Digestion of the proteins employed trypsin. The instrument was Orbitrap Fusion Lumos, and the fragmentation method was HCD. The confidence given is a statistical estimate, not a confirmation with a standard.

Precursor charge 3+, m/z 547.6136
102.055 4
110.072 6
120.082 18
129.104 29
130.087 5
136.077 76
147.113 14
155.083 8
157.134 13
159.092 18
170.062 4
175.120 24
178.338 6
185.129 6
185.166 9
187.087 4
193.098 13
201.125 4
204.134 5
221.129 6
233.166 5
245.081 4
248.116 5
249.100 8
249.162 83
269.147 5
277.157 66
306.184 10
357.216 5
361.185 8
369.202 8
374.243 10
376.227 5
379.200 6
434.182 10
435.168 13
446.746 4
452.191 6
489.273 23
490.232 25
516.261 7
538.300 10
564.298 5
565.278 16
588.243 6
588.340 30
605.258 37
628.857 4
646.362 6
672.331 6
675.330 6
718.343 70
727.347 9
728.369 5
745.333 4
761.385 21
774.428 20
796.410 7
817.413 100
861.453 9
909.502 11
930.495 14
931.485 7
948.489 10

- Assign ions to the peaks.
  102.055: immonium E, 110.072: immonium H, 129.104: y1-H2O, 130.087: y1-NH3, 147.113: y1, 159.092: immonium W, 248.116: b2-H2O, 249.100: b2-NH3, 357.216: y3-NH3, 374.243: y3, 379.200: y6-NH3(2+), 434.182: b4-H2O, 435.168: b4-NH3, 452.191: b4, 489.273: y4, 565.278: b5, 588.340: y5, 675.330: b6-H2O, 774.428: y6, 861.453: y7, 948.489: y8

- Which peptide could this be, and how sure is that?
  QHGELQSSWVDNLK
Chance of being right: 0.99

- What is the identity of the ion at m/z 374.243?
  Assignment for m/z 374.243: y3, i.e. the last 3 residues (NLK), charge 1+.

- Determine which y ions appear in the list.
  y1, y3, y4, y5, y6, y7 and y8.